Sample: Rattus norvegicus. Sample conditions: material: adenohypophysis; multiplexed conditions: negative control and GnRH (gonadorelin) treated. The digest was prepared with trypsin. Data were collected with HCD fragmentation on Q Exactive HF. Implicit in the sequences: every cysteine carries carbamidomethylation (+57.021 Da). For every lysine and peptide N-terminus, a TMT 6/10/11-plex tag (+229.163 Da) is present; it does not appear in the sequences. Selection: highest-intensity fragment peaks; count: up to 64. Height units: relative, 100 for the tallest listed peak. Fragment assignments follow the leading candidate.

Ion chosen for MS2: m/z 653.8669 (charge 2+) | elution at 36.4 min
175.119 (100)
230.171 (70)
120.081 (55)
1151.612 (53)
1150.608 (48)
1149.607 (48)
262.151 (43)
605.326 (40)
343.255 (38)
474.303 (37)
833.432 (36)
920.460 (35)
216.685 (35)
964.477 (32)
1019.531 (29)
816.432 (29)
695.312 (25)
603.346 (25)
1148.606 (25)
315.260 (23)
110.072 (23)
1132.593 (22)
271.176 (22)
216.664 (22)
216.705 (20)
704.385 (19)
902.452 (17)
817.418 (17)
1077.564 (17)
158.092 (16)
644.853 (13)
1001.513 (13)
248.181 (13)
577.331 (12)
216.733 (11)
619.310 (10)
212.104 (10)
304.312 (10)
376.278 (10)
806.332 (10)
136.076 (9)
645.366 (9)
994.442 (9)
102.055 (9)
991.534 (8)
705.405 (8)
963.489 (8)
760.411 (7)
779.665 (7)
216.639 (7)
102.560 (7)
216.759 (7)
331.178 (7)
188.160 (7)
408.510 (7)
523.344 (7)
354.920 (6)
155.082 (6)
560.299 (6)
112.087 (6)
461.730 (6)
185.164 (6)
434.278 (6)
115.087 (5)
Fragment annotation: 175.12 (y1 +R), 603.35 (y5), 964.48 (y8 +MTE), 343.26 (b1 +L), 704.39 (b4 +MTE), 833.43 (b5 +E), 920.46 (b6 +S), 1019.53 (b7 +V), 158.09 (y1-NH3), 271.18 (y2-NH3), 902.45 (b6-H2O), 1001.51 (b7-H2O), 315.26 (a1), 991.53 (a7), 102.06 (imm E), 112.09 (imm R-NH3), 230.17 (cleaved tag)
Assignment: LMTEESVIR (confidence 99%)
Molecular formula: C53[13C]4H100N13[15N]O18S; Calculated monoisotopic mass: 1305.7165 Da; Precursor error: +2.1 ppm; Matched intensity: 38%; Backbone bonds with an ion: 6 of 8; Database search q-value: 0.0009; Source protein: Ethylmalonyl-CoA decarboxylase (Echdc1, Q6AYG5); Position in protein: 165-173; Protein's organism: Rattus norvegicus